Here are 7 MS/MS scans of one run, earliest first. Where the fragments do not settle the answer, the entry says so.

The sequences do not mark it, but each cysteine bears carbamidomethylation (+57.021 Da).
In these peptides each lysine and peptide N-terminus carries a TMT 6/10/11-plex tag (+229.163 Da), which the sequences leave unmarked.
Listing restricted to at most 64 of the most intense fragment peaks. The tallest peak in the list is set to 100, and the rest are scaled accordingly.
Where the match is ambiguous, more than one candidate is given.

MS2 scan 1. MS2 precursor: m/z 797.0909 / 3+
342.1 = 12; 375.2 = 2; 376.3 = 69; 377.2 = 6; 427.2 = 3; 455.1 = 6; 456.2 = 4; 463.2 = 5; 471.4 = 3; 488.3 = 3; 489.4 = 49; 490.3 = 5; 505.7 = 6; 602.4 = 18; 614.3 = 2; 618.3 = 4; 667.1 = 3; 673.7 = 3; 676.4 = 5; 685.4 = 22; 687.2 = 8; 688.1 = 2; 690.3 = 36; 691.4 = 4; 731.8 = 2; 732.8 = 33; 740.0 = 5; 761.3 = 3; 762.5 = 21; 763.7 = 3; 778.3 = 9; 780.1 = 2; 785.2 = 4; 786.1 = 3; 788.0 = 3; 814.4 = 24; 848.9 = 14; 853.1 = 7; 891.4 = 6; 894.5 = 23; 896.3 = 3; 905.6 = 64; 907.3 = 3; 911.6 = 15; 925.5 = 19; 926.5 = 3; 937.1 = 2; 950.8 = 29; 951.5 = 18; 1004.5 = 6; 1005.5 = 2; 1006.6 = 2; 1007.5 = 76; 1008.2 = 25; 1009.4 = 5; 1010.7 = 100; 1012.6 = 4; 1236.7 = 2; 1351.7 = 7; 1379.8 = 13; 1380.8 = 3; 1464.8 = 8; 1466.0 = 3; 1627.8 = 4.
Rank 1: VN[Ammonia-loss]GMAPEVPEDIYCLIK 70%; or anything else 30%
Peaks accounted for:
342.1 = 12 [?]; 375.2 = 2 [?]; 376.3 = 69 [y(1)]; 377.2 = 6 [y(1) iso1]; 427.2 = 3 [?]; 455.1 = 6 [?]; 456.2 = 4 [?]; 463.2 = 5 [?]; 471.4 = 3 [y(2)-H2O]; 488.3 = 3 [?]; 489.4 = 49 [y(2)]; 490.3 = 5 [y(2) iso1]; 505.7 = 6 [?]; 602.4 = 18 [y(3)]; 614.3 = 2 [b(4)]; 618.3 = 4 [?]; 667.1 = 3 [?]; 673.7 = 3 [?]; 676.4 = 5 [b(11)++]; 685.4 = 22 [b(5)]; 687.2 = 8 [?]; 688.1 = 2 [?]; 690.3 = 36 [y(9)++]; 691.4 = 4 [?]; 731.8 = 2 [?]; 732.8 = 33 [b(12)++]; 740.0 = 5 [y(10)++]; 761.3 = 3 [?]; 762.5 = 21 [y(4)]; 763.7 = 3 [?]; 778.3 = 9 [?]; 780.1 = 2 [?]; 785.2 = 4 [?]; 786.1 = 3 [?]; 788.0 = 3 [?]; 814.4 = 24 [b(13)++]; 848.9 = 14 [?]; 853.1 = 7 [y(12)++]; 891.4 = 6 [?]; 894.5 = 23 [b(14)++ or b(7)-NH3]; 896.3 = 3 [?]; 905.6 = 64 [?]; 907.3 = 3 [?]; 911.6 = 15 [b(7)]; 925.5 = 19 [y(5)]; 926.5 = 3 [y(5) iso1]; 937.1 = 2 [?]; 950.8 = 29 [b(15)++]; 951.5 = 18 [?]; 1004.5 = 6 [?]; 1005.5 = 2 [?]; 1006.6 = 2 [?]; 1007.5 = 76 [b(16)++]; 1008.2 = 25 [?]; 1009.4 = 5 [?]; 1010.7 = 100 [b(8)]; 1012.6 = 4 [?]; 1236.7 = 2 [b(10)]; 1351.7 = 7 [b(11)]; 1379.8 = 13 [y(9)]; 1380.8 = 3 [y(9) iso1]; 1464.8 = 8 [b(12)]; 1466.0 = 3 [b(12) iso1]; 1627.8 = 4 [b(13)].

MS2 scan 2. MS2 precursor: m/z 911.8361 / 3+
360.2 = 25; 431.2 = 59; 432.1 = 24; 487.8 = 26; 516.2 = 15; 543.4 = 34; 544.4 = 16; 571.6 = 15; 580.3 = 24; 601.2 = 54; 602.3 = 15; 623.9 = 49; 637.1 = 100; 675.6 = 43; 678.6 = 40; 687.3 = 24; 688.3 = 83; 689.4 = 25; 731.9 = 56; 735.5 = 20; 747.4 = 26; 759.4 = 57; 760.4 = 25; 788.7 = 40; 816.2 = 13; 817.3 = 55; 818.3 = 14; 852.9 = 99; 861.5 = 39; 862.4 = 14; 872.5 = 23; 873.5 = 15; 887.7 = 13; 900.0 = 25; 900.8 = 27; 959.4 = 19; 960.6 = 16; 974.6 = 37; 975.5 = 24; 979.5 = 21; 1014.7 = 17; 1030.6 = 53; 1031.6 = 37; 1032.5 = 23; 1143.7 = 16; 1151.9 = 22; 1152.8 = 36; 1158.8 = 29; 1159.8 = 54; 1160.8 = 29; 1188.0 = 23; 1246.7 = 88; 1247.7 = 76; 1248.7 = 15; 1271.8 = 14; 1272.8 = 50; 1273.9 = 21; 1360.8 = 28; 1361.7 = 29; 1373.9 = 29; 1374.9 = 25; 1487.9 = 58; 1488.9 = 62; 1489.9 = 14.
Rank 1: SLIGFNLGQLTNPW[Trp->Kynurenin]SLASGLAANR 85%; or anything else 15%
Peaks accounted for:
360.2 = 25 [y(3)]; 431.2 = 59 [y(4)]; 432.1 = 24 [y(4) iso1]; 487.8 = 26 [b(7)++]; 516.2 = 15 [?]; 543.4 = 34 [b(3)]; 544.4 = 16 [y(5)]; 571.6 = 15 [?]; 580.3 = 24 [?]; 601.2 = 54 [y(6)]; 602.3 = 15 [y(6) iso1]; 623.9 = 49 [y(12)++]; 637.1 = 100 [?]; 675.6 = 43 [?]; 678.6 = 40 [?]; 687.3 = 24 [?]; 688.3 = 83 [y(7)]; 689.4 = 25 [y(7) iso1]; 731.9 = 56 [?]; 735.5 = 20 [b(12)-H2O++]; 747.4 = 26 [b(5)]; 759.4 = 57 [y(8)]; 760.4 = 25 [y(8) iso1]; 788.7 = 40 [?]; 816.2 = 13 [?]; 817.3 = 55 [?]; 818.3 = 14 [?]; 852.9 = 99 [?]; 861.5 = 39 [b(6)]; 862.4 = 14 [b(6) iso1]; 872.5 = 23 [y(9)]; 873.5 = 15 [y(9) iso1]; 887.7 = 13 [?]; 900.0 = 25 [?]; 900.8 = 27 [?]; 959.4 = 19 [y(10)]; 960.6 = 16 [?]; 974.6 = 37 [b(7)]; 975.5 = 24 [b(7) iso1]; 979.5 = 21 [?]; 1014.7 = 17 [b(17)-H2O++ or b(8)-NH3]; 1030.6 = 53 [?]; 1031.6 = 37 [?]; 1032.5 = 23 [?]; 1143.7 = 16 [?]; 1151.9 = 22 [?]; 1152.8 = 36 [y(22)++]; 1158.8 = 29 [?]; 1159.8 = 54 [b(9)]; 1160.8 = 29 [b(9) iso1]; 1188.0 = 23 [b(21)++]; 1246.7 = 88 [y(12)]; 1247.7 = 76 [y(12) iso1]; 1248.7 = 15 [?]; 1271.8 = 14 [?]; 1272.8 = 50 [b(10)]; 1273.9 = 21 [b(10) iso1]; 1360.8 = 28 [y(13)]; 1361.7 = 29 [y(13) iso1]; 1373.9 = 29 [b(11)]; 1374.9 = 25 [b(11) iso1]; 1487.9 = 58 [b(12)]; 1488.9 = 62 [b(12) iso1]; 1489.9 = 14 [?].

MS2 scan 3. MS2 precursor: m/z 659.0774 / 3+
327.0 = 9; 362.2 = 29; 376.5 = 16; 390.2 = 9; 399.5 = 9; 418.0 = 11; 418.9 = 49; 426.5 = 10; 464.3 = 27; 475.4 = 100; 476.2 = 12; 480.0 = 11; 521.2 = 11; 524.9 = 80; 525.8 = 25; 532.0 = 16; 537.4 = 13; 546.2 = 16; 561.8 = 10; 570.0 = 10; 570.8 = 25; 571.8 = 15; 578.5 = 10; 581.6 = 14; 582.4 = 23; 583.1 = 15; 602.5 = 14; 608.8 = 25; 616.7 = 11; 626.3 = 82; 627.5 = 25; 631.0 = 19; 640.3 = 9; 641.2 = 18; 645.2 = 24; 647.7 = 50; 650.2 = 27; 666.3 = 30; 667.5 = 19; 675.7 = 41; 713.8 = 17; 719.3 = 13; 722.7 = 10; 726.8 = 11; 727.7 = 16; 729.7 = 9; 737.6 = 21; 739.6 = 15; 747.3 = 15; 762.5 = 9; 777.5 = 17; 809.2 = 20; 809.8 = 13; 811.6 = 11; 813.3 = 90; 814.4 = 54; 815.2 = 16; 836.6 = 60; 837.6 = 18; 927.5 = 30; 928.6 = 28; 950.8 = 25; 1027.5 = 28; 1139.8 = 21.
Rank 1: LGLIPILVNPALLQ[Deamidated]DR 55%; or LGLIPILVN[Deamidated]PALLQDR 15%; or anything else 30%
The site of the modification is ambiguous.
Peaks accounted for for the first candidate:
327.0 = 9 [?]; 362.2 = 29 [?]; 376.5 = 16 [?]; 390.2 = 9 [?]; 399.5 = 9 [?]; 418.0 = 11 [?]; 418.9 = 49 [y(3)]; 426.5 = 10 [?]; 464.3 = 27 [y(8)++]; 475.4 = 100 [b(7)++]; 476.2 = 12 [?]; 480.0 = 11 [?]; 521.2 = 11 [?]; 524.9 = 80 [b(8)++]; 525.8 = 25 [?]; 532.0 = 16 [y(4)]; 537.4 = 13 [?]; 546.2 = 16 [?]; 561.8 = 10 [?]; 570.0 = 10 [?]; 570.8 = 25 [?]; 571.8 = 15 [?]; 578.5 = 10 [?]; 581.6 = 14 [?]; 582.4 = 23 [?]; 583.1 = 15 [?]; 602.5 = 14 [?]; 608.8 = 25 [?]; 616.7 = 11 [?]; 626.3 = 82 [b(4)]; 627.5 = 25 [b(4) iso1]; 631.0 = 19 [?]; 640.3 = 9 [?]; 641.2 = 18 [?]; 645.2 = 24 [y(5)]; 647.7 = 50 [?]; 650.2 = 27 [?]; 666.3 = 30 [b(11)++ or y(12)-H2O++]; 667.5 = 19 [?]; 675.7 = 41 [y(12)++]; 713.8 = 17 [?]; 719.3 = 13 [?]; 722.7 = 10 [?]; 726.8 = 11 [?]; 727.7 = 16 [?]; 729.7 = 9 [?]; 737.6 = 21 [?]; 739.6 = 15 [?]; 747.3 = 15 [?]; 762.5 = 9 [?]; 777.5 = 17 [?]; 809.2 = 20 [?]; 809.8 = 13 [?]; 811.6 = 11 [?]; 813.3 = 90 [y(7)]; 814.4 = 54 [y(7) iso1]; 815.2 = 16 [?]; 836.6 = 60 [b(6)]; 837.6 = 18 [b(6) iso1]; 927.5 = 30 [y(8)]; 928.6 = 28 [?]; 950.8 = 25 [?]; 1027.5 = 28 [?]; 1139.8 = 21 [?].

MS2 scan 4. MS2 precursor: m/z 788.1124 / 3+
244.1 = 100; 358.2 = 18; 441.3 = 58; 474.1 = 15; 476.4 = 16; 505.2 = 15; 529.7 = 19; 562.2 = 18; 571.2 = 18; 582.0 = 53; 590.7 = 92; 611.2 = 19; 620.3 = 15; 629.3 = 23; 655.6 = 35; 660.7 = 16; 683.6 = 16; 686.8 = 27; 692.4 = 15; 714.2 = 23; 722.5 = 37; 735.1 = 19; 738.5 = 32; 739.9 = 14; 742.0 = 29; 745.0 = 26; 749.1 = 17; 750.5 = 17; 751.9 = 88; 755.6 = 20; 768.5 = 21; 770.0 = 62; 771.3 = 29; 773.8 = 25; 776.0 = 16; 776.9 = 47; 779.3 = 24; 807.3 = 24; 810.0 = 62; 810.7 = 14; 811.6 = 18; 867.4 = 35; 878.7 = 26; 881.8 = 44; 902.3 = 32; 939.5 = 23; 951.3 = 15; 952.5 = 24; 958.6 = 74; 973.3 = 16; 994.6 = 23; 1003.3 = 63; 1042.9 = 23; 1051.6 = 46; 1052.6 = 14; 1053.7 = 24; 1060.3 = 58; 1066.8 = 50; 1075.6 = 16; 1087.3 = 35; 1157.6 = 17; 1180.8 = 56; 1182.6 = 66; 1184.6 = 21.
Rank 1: ALQLLLANNPELVDSLANPQ 90%
Peaks accounted for:
244.1 = 100 [y(2)]; 358.2 = 18 [y(3)]; 441.3 = 58 [?]; 474.1 = 15 [?]; 476.4 = 16 [?]; 505.2 = 15 [?]; 529.7 = 19 [?]; 562.2 = 18 [?]; 571.2 = 18 [?]; 582.0 = 53 [?]; 590.7 = 92 [?]; 611.2 = 19 [?]; 620.3 = 15 [?]; 629.3 = 23 [y(6)]; 655.6 = 35 [b(4)]; 660.7 = 16 [?]; 683.6 = 16 [?]; 686.8 = 27 [?]; 692.4 = 15 [?]; 714.2 = 23 [?]; 722.5 = 37 [?]; 735.1 = 19 [?]; 738.5 = 32 [?]; 739.9 = 14 [?]; 742.0 = 29 [?]; 745.0 = 26 [?]; 749.1 = 17 [?]; 750.5 = 17 [b(5)-H2O]; 751.9 = 88 [?]; 755.6 = 20 [?]; 768.5 = 21 [b(5)]; 770.0 = 62 [?]; 771.3 = 29 [?]; 773.8 = 25 [?]; 776.0 = 16 [?]; 776.9 = 47 [?]; 779.3 = 24 [?]; 807.3 = 24 [?]; 810.0 = 62 [b(13)++]; 810.7 = 14 [?]; 811.6 = 18 [?]; 867.4 = 35 [b(14)++]; 878.7 = 26 [?]; 881.8 = 44 [b(6)]; 902.3 = 32 [b(15)-H2O++]; 939.5 = 23 [y(9)-NH3]; 951.3 = 15 [?]; 952.5 = 24 [?]; 958.6 = 74 [b(16)-H2O++]; 973.3 = 16 [?]; 994.6 = 23 [?]; 1003.3 = 63 [b(17)++]; 1042.9 = 23 [?]; 1051.6 = 46 [?]; 1052.6 = 14 [?]; 1053.7 = 24 [?]; 1060.3 = 58 [b(18)++]; 1066.8 = 50 [b(8)]; 1075.6 = 16 [?]; 1087.3 = 35 [?]; 1157.6 = 17 [?]; 1180.8 = 56 [b(9)]; 1182.6 = 66 [y(11)]; 1184.6 = 21 [?].

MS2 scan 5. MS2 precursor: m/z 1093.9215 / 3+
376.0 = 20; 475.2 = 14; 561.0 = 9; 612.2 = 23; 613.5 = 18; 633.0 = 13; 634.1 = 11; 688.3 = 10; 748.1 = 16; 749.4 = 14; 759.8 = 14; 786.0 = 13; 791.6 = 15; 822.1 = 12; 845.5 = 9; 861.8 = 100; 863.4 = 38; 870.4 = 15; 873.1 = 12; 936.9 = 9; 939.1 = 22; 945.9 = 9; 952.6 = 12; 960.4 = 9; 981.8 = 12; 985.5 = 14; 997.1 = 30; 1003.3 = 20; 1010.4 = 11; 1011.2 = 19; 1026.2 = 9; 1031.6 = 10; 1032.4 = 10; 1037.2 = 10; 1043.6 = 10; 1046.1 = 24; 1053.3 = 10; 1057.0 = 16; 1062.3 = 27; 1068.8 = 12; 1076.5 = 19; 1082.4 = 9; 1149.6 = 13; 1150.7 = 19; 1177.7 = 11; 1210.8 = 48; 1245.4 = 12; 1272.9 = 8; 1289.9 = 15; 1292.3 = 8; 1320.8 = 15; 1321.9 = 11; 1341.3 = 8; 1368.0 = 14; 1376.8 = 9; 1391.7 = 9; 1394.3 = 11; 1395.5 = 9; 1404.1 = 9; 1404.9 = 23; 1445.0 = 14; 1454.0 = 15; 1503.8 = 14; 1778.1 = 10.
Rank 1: VFASNLPFALNDEQLAGLFN[Deamidated]EFHVK 75%; or VFASNLPFALNDEQ[Deamidated]LAGLFNEFHVK 5%; or anything else 20%
The site of the modification is ambiguous.
Peaks accounted for for the first candidate:
376.0 = 20 [y(1)]; 475.2 = 14 [y(2)]; 561.0 = 9 [?]; 612.2 = 23 [y(3)]; 613.5 = 18 [?]; 633.0 = 13 [?]; 634.1 = 11 [?]; 688.3 = 10 [?]; 748.1 = 16 [?]; 749.4 = 14 [?]; 759.8 = 14 [b(12)++]; 786.0 = 13 [?]; 791.6 = 15 [?]; 822.1 = 12 [?]; 845.5 = 9 [?]; 861.8 = 100 [?]; 863.4 = 38 [?]; 870.4 = 15 [y(5)-H2O]; 873.1 = 12 [?]; 936.9 = 9 [?]; 939.1 = 22 [y(14)++]; 945.9 = 9 [?]; 952.6 = 12 [?]; 960.4 = 9 [?]; 981.8 = 12 [?]; 985.5 = 14 [y(6)-H2O]; 997.1 = 30 [?]; 1003.3 = 20 [y(6)]; 1010.4 = 11 [?]; 1011.2 = 19 [?]; 1026.2 = 9 [?]; 1031.6 = 10 [?]; 1032.4 = 10 [?]; 1037.2 = 10 [?]; 1043.6 = 10 [?]; 1046.1 = 24 [?]; 1053.3 = 10 [?]; 1057.0 = 16 [?]; 1062.3 = 27 [?]; 1068.8 = 12 [?]; 1076.5 = 19 [?]; 1082.4 = 9 [?]; 1149.6 = 13 [?]; 1150.7 = 19 [y(7)]; 1177.7 = 11 [?]; 1210.8 = 48 [?]; 1245.4 = 12 [?]; 1272.9 = 8 [?]; 1289.9 = 15 [?]; 1292.3 = 8 [?]; 1320.8 = 15 [y(9)]; 1321.9 = 11 [y(9) iso1]; 1341.3 = 8 [?]; 1368.0 = 14 [?]; 1376.8 = 9 [?]; 1391.7 = 9 [y(10)]; 1394.3 = 11 [?]; 1395.5 = 9 [?]; 1404.1 = 9 [?]; 1404.9 = 23 [?]; 1445.0 = 14 [?]; 1454.0 = 15 [?]; 1503.8 = 14 [?]; 1778.1 = 10 [?].

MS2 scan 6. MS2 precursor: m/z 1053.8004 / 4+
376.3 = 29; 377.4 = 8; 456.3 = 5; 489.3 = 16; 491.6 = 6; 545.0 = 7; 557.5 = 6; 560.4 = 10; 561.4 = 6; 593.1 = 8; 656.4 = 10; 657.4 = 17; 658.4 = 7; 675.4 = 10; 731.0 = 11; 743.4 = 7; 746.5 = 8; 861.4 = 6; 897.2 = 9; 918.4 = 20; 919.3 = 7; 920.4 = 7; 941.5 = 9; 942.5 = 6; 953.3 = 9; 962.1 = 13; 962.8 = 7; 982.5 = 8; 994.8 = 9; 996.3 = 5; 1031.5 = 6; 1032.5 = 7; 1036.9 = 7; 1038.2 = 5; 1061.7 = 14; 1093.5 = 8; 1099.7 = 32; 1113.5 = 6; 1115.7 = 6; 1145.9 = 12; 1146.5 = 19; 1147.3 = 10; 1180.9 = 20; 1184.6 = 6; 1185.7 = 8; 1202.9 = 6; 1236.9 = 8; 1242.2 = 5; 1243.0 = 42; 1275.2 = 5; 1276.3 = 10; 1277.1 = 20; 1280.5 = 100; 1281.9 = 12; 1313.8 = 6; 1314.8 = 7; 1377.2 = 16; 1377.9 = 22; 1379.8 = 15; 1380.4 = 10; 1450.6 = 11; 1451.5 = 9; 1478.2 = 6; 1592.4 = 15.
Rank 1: LAEISPAAMAEFN[Deamidated]SFLPAAWSHANPVDILGDADAIK 45%; or LAEISPAAMAEFNSFLPAAWSHAN[Deamidated]PVDILGDADAIK 35%; or anything else 20%
The site of the modification is ambiguous.
Peaks accounted for for the first candidate:
376.3 = 29 [y(1)]; 377.4 = 8 [y(1) iso1]; 456.3 = 5 [?]; 489.3 = 16 [y(2)]; 491.6 = 6 [?]; 545.0 = 7 [?]; 557.5 = 6 [?]; 560.4 = 10 [y(3)]; 561.4 = 6 [?]; 593.1 = 8 [?]; 656.4 = 10 [b(4)]; 657.4 = 17 [y(4)-H2O or b(11)++]; 658.4 = 7 [?]; 675.4 = 10 [y(4)]; 731.0 = 11 [b(12)++]; 743.4 = 7 [b(5)]; 746.5 = 8 [y(5)]; 861.4 = 6 [y(6)]; 897.2 = 9 [?]; 918.4 = 20 [y(7)]; 919.3 = 7 [y(7) iso1]; 920.4 = 7 [?]; 941.5 = 9 [?]; 942.5 = 6 [?]; 953.3 = 9 [?]; 962.1 = 13 [b(16)++]; 962.8 = 7 [?]; 982.5 = 8 [b(8)]; 994.8 = 9 [?]; 996.3 = 5 [?]; 1031.5 = 6 [y(8)]; 1032.5 = 7 [?]; 1036.9 = 7 [b(18)-H2O++]; 1038.2 = 5 [?]; 1061.7 = 14 [y(18)++]; 1093.5 = 8 [?]; 1099.7 = 32 [?]; 1113.5 = 6 [b(9)]; 1115.7 = 6 [?]; 1145.9 = 12 [y(20)++]; 1146.5 = 19 [?]; 1147.3 = 10 [?]; 1180.9 = 20 [?]; 1184.6 = 6 [b(10)]; 1185.7 = 8 [?]; 1202.9 = 6 [?]; 1236.9 = 8 [?]; 1242.2 = 5 [?]; 1243.0 = 42 [?]; 1275.2 = 5 [?]; 1276.3 = 10 [?]; 1277.1 = 20 [?]; 1280.5 = 100 [?]; 1281.9 = 12 [?]; 1313.8 = 6 [?]; 1314.8 = 7 [?]; 1377.2 = 16 [y(24)++]; 1377.9 = 22 [?]; 1379.8 = 15 [?]; 1380.4 = 10 [?]; 1450.6 = 11 [y(25)++]; 1451.5 = 9 [?]; 1478.2 = 6 [?]; 1592.4 = 15 [?].

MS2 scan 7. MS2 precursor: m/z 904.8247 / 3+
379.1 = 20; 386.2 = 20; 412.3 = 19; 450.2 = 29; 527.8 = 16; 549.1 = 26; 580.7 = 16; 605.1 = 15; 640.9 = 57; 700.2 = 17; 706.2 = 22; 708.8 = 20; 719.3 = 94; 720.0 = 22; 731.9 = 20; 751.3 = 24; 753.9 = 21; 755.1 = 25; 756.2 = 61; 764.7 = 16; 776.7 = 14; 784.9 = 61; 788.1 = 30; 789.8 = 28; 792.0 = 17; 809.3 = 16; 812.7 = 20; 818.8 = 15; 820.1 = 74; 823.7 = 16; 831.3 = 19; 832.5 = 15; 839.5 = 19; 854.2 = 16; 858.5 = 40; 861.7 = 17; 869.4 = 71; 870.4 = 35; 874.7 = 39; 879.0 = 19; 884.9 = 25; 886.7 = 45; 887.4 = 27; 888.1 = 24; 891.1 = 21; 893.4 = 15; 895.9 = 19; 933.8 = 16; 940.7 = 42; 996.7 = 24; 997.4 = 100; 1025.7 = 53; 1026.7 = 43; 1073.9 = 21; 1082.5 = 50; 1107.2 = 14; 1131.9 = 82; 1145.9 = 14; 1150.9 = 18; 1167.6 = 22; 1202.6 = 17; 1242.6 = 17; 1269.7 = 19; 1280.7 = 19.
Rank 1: GQGAPAAGDVVGAMVGAVAALGLVAGM[Oxidation]R via the M+1 peak 90%
Peaks accounted for:
379.1 = 20 [y(3)]; 386.2 = 20 [?]; 412.3 = 19 [?]; 450.2 = 29 [y(4)]; 527.8 = 16 [?]; 549.1 = 26 [y(5)]; 580.7 = 16 [?]; 605.1 = 15 [?]; 640.9 = 57 [?]; 700.2 = 17 [?]; 706.2 = 22 [b(14)++]; 708.8 = 20 [?]; 719.3 = 94 [y(7)]; 720.0 = 22 [?]; 731.9 = 20 [?]; 751.3 = 24 [?]; 753.9 = 21 [?]; 755.1 = 25 [?]; 756.2 = 61 [b(15)++]; 764.7 = 16 [?]; 776.7 = 14 [?]; 784.9 = 61 [b(16)++]; 788.1 = 30 [?]; 789.8 = 28 [?]; 792.0 = 17 [?]; 809.3 = 16 [?]; 812.7 = 20 [?]; 818.8 = 15 [?]; 820.1 = 74 [b(17)++]; 823.7 = 16 [?]; 831.3 = 19 [?]; 832.5 = 15 [?]; 839.5 = 19 [b(8)]; 854.2 = 16 [?]; 858.5 = 40 [?]; 861.7 = 17 [?]; 869.4 = 71 [b(18)++]; 870.4 = 35 [?]; 874.7 = 39 [?]; 879.0 = 19 [?]; 884.9 = 25 [?]; 886.7 = 45 [?]; 887.4 = 27 [?]; 888.1 = 24 [?]; 891.1 = 21 [?]; 893.4 = 15 [?]; 895.9 = 19 [?]; 933.8 = 16 [?]; 940.7 = 42 [b(20)++]; 996.7 = 24 [?]; 997.4 = 100 [b(21)++]; 1025.7 = 53 [b(22)++]; 1026.7 = 43 [?]; 1073.9 = 21 [?]; 1082.5 = 50 [b(23)++]; 1107.2 = 14 [?]; 1131.9 = 82 [b(24)++]; 1145.9 = 14 [?]; 1150.9 = 18 [?]; 1167.6 = 22 [?]; 1202.6 = 17 [?]; 1242.6 = 17 [?]; 1269.7 = 19 [?]; 1280.7 = 19 [b(13)].

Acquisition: Organism(s): Paratrimastix pyriformis. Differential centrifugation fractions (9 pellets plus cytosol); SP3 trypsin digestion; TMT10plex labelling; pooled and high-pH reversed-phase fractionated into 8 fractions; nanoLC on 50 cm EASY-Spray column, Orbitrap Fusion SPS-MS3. Sample details: material: cells; tmt channels: differential centrifugation subcellular fractions (LOPIT). The proteins were cleaved with trypsin. Mass spectrometer: Orbitrap Fusion. Fragmentation method: CID. Fragment masses are of low resolution, good to about 0.5 m/z.